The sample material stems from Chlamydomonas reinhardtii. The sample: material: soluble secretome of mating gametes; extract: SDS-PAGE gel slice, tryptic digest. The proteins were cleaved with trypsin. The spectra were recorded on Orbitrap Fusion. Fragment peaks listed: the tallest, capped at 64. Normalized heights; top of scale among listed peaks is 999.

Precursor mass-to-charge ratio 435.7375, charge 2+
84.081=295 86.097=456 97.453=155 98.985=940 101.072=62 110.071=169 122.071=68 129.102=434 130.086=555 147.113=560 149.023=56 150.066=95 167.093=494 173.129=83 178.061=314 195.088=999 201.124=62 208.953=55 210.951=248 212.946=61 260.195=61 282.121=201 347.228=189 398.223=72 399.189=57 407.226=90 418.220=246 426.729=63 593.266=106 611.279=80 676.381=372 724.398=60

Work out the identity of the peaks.
ion	m/z
y1 +K	147.113
y2 +I	260.195
y3 +S	347.228
y6 +SLE	676.381
y7++ +H	407.226
b2 +GH	195.088
b3 +S	282.121
b6 +LES	611.279
y1-H2O	129.102
y1-NH3	130.086
y7-H2O++	398.223
b6-H2O	593.266
a2	167.093
parent-H2O++	426.729
SL-CO internal	173.129
SL internal	201.124
K-NH3 immonium	84.081
L/I immonium	86.097
H immonium	110.071

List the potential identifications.
GHSLESIK
Probability: 99%